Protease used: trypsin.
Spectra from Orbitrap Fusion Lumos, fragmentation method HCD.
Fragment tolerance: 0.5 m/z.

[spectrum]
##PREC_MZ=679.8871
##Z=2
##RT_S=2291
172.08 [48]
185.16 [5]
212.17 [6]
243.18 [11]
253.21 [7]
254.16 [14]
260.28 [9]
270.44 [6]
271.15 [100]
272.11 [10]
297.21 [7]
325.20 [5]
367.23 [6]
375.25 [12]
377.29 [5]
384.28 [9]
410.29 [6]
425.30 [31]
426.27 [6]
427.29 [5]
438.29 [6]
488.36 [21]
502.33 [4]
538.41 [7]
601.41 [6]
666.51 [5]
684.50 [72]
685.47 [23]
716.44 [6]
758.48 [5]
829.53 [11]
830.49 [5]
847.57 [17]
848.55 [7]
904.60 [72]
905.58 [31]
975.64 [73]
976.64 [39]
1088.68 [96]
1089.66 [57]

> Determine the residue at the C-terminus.
That is lysine (K).

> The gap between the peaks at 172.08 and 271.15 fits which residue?
The two peaks differ by 99.07; this matches valine (V), residue mass 99.07.

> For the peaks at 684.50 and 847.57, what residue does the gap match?
Taking the difference yields 163.07, in agreement with tyrosine (Y), residue mass 163.06.

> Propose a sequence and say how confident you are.
NGVLAGYPVLDLK (prob. 0.99)

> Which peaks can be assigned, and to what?
260.28 = y2+; 375.25 = y3+; 488.36 = y4+; 684.50 = y6+; 847.57 = y7+; 904.60 = y8+; 975.64 = y9+; 1088.68 = y10+; 172.08 = b2+; 271.15 = b3+; 384.28 = b4+; 666.51 = y6-H2O+; 829.53 = y7-H2O+; 253.21 = b3-H2O+; 254.16 = b3-NH3+; 367.23 = b4-NH3+; 438.29 = b5-NH3+; 243.18 = a3+ or y2-NH3+; 685.47 = y6+ 13C; 848.55 = y7+ 13C; 905.58 = y8+ 13C; 976.64 = y9+ 13C; 1089.66 = y10+ 13C